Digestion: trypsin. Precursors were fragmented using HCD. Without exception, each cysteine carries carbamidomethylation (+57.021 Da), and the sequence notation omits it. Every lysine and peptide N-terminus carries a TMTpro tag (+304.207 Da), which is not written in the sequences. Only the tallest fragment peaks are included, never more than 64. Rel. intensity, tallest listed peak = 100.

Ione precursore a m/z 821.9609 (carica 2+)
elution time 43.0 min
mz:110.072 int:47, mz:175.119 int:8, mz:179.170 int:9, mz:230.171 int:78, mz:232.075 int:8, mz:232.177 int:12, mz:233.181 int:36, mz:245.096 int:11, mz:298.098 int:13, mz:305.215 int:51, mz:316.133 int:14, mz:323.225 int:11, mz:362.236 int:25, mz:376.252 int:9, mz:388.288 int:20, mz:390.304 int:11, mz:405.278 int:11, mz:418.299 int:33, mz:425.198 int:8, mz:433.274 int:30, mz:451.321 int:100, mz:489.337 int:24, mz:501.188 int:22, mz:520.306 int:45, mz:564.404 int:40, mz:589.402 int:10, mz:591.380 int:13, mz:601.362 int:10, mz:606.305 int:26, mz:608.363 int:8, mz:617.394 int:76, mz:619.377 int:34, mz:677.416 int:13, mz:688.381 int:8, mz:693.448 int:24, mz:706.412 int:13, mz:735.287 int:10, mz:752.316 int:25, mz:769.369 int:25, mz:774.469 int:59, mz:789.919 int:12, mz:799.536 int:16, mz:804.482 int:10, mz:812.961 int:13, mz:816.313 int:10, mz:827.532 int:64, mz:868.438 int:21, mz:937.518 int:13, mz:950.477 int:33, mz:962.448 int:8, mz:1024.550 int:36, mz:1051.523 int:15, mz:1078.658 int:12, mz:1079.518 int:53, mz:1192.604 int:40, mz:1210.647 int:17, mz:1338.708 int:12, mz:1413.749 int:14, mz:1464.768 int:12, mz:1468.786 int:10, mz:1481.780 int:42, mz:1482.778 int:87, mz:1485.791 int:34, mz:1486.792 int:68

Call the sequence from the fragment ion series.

The precursor has m/z 821.9609 and charge 2+, which gives a neutral mass of 1641.907 Da.

y ions: C-terminus first, starting mass water plus a proton (19.018):
y1 451.321: +432.303 = K(+304.21)
y2 564.404: +113.083 = L/I
y3 693.448: +129.044 = E
y5 937.518: +244.070 = a gap that may be D + E, or M(+15.99) + P (this step gives no order)
y6 1024.550: +87.032 = S
y? 1210.647: +186.097 = a gap that may be W, or S + V (this step gives no order)
Gap between the last y ion and the whole peptide (MH+): 432.27 = a gap that may be Q, or A + G, after taking off the terminal +304.21 (this step gives no order)

Stepping through the b ions from the N-terminus, beginning from a proton (1.007):
b1 362.236: +361.229 = G with the terminal +304.21
b2 433.274: +71.038 = A
b3 520.306: +87.032 = S
b4 619.377: +99.071 = V
b5 706.412: +87.035 = S
b7 950.477: +244.065 = a gap that may be D + E (this step gives no order)
b8 1079.518: +129.041 = E
b9 1192.604: +113.086 = L/I
Last b ion to MH+ minus water: 432.30 = K(+304.21)

Putting the steps together: GASVS[244.065]ELK. This is not a full sequence. Read L as L or I.

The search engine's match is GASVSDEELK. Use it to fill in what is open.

DE weighs 244.070, for the gap of 244.065.
Total: 1641.907 Da calculated, 1641.907 Da from the precursor.

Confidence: secure, 99%
Fragment ions:
305.215  intact tag
362.236  b1
405.278  a2
433.274  b2
451.321  y1
520.306  b3
564.404  y2
591.380  a4
601.362  b4-18
619.377  b4
693.448  y3
706.412  b5
804.482  y4-18
812.961  prec-18(2+)
937.518  y5
950.477  b7
1024.550  y6
1051.523  a8
1079.518  b8
1192.604  b9
1210.647  y8